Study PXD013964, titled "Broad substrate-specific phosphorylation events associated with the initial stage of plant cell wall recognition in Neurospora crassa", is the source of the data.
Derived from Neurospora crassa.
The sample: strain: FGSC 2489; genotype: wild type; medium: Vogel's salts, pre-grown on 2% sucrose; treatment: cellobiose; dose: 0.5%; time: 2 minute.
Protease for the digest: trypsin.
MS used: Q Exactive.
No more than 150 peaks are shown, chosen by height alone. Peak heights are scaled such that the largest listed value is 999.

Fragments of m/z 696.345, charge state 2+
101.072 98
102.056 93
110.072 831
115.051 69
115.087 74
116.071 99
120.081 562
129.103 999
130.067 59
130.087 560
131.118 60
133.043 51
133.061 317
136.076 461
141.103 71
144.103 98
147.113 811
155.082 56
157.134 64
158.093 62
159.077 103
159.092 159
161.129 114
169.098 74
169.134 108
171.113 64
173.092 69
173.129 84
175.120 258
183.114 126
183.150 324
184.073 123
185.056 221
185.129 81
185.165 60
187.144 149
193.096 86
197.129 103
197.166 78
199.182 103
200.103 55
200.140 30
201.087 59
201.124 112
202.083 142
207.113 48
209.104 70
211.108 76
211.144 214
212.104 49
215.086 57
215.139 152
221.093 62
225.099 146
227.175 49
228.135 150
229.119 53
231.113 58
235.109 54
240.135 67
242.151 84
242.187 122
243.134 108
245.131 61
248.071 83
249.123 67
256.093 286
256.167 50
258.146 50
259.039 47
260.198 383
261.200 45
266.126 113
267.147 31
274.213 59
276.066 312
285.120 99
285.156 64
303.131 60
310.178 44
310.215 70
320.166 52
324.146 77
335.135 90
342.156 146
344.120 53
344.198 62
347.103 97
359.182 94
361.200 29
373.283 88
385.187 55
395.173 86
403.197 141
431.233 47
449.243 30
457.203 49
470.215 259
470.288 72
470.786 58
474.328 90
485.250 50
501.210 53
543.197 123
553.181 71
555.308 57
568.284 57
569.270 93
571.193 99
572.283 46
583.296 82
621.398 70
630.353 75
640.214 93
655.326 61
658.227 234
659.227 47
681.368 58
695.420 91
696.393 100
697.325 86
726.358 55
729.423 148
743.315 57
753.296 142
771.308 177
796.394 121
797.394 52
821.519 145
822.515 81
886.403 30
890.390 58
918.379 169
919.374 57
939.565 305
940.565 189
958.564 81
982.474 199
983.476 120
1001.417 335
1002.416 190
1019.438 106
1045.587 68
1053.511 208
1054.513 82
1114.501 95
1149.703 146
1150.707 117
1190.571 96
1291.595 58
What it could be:
  DC[Carbamidomethyl]ASHSLFTLLK (confidence 0.90)
Calculated mass: 1390.6915 Da
Matched intensity: 40%
Cleavages seen: 10 of 11
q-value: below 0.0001
From protein: Clustered mitochondria protein homolog (clu1, Q7RY84)
Organism: Neurospora crassa
Residues the ladder does not order: D1-C2
Identified fragments: 129.103 y1-H2O, 110.072 immonium H, 147.113 y1, 120.081 immonium F, 130.087 y1-NH3, 260.198 y2, 1001.417 b9-H2O, 276.066 b2, 658.227 b6, 1002.416 b9-H2O 13C, 771.308 b7, 918.379 b8, 821.519 y7, 753.296 b7-H2O, 543.197 a5, 242.187 y2-H2O, 1019.438 b9, 571.193 b5, 347.103 b3, 1114.501 b10-H2O, 640.214 b6-H2O, 474.328 y4, 373.283 y3, 248.071 a2, 822.515 y7 13C, 958.564 y8, 553.181 b5-H2O, 621.398 y5, 890.390 a8, 743.315 a7, 501.210 b9-H2O++, 133.043 immonium C(cam), 485.250 HSLF internal, 659.227 b6 13C, 261.200 y2 13C, 449.243 SLFT internal